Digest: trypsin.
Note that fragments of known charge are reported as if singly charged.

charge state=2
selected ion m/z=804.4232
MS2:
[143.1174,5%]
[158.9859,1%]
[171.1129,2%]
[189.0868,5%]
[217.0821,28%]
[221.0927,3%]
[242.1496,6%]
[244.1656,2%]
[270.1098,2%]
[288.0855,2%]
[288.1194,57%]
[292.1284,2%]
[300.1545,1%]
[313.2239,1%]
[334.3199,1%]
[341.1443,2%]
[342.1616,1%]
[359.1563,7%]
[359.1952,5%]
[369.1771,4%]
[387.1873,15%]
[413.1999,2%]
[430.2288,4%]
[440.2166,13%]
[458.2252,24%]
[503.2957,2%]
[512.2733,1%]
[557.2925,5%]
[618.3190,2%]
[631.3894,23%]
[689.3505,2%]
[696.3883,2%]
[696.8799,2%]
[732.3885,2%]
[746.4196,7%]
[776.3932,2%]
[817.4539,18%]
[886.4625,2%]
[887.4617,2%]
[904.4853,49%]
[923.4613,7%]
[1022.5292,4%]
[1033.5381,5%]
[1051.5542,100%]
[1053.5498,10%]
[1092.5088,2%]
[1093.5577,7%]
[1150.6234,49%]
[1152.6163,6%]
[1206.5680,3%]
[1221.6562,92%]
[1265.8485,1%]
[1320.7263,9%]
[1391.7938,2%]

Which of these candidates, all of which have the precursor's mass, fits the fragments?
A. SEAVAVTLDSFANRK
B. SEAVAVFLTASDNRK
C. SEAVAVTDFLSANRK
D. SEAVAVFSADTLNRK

(D)
The counts of b and y ions that match are 11 for A, 12 for B, 11 for C and 14 for D.

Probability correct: 99%
Fragment annotation: internal AV-CO at 143.12, internal AV at 171.11, a2 at 189.09, b2 at 217.08, internal AVA at 242.15, b3-H2O at 270.11, b3 at 288.12, internal EAV at 300.15, a4 at 359.20, b4-H2O at 369.18, b4 at 387.19, a5 at 430.23, b5-H2O at 440.22, b5 at 458.23, b6 at 557.29, y5 at 631.39, y13^2+ at 696.39, y6 at 746.42, y7 at 817.45, y8-NH3 at 887.46, y8 at 904.49, y9-H2O at 1033.54, y9 at 1051.55, y10 at 1150.62, y11 at 1221.66, y12 at 1320.73